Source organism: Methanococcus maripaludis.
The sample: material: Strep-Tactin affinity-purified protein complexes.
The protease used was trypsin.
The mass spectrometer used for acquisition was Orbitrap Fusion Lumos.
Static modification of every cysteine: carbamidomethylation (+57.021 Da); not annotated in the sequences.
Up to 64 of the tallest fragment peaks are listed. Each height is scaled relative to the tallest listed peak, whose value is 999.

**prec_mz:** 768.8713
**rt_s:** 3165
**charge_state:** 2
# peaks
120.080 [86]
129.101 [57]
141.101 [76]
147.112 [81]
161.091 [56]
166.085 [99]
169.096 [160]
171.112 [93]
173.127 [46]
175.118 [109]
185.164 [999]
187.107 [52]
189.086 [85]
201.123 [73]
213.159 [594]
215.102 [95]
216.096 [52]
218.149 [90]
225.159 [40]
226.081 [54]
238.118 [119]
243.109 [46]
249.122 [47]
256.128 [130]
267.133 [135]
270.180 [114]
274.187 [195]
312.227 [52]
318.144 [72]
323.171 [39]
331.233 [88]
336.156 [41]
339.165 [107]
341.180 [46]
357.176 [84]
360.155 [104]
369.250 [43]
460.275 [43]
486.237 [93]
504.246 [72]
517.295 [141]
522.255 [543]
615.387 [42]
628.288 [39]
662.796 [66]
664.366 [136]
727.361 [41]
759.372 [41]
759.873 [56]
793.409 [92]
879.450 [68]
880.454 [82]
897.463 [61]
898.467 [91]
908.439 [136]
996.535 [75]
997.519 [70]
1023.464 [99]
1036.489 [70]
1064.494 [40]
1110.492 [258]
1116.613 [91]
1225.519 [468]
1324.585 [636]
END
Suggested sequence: VIVDSDDEFGELAK
Est. probability: 99%
PTMs: none; Formula: C67H105N15O26; Monoisotopic mass: 1535.7355 Da; Precursor mass error: -4.9 ppm; Bond coverage: 12 of 13; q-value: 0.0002; Residues the ladder does not order: V1-I2
Peak annotations: {"imm F": 120.080, "y1-18": 129.101, "y1": 147.112, "a2": 185.164, "int VD-28": 187.107, "y2-17": 201.123, "b2": 213.159, "int VD": 215.102, "y2": 218.149, "b3": 312.227, "y3": 331.233, "y4": 460.275, "y5": 517.295, "y12(2+)": 662.796, "y6": 664.366, "p-18(2+)": 759.873, "y7": 793.409, "y8": 908.439, "y9": 1023.464, "y10": 1110.492, "y11": 1225.519, "y12": 1324.585}